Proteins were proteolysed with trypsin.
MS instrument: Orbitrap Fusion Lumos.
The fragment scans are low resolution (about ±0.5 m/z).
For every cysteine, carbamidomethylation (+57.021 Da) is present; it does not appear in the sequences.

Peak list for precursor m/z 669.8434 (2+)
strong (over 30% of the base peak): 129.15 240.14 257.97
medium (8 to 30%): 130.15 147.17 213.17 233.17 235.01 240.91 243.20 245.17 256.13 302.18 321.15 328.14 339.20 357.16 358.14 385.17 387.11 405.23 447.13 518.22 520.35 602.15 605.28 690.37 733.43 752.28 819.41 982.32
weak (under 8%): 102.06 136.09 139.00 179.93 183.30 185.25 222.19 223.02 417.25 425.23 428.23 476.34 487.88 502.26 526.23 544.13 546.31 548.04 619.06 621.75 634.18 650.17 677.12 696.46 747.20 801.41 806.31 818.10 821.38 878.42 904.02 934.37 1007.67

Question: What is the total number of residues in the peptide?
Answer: Its length is 11 residues.

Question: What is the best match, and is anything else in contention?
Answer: EKVYEATIEEK
Reliability: 99%
Alternative assignments: none in contention

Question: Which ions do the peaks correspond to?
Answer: a1 102.06 | y1-H2O 129.15 | imm. Y 136.09 | y1 147.17 | b2-H2O 240.14 | b2 257.97 | b3-H2O 339.20 | b3 357.16 | y3-H2O 387.11 | y3 405.23 | b4-H2O 502.26 | y4 518.22 | b4 520.35 | y10 2+ 605.28 | y6 690.37 | y7-H2O 801.41 | y7 819.41 | b7 821.38 | b8 934.37 | y8 982.32

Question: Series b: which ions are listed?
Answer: b2, b3, b4, b7 and b8.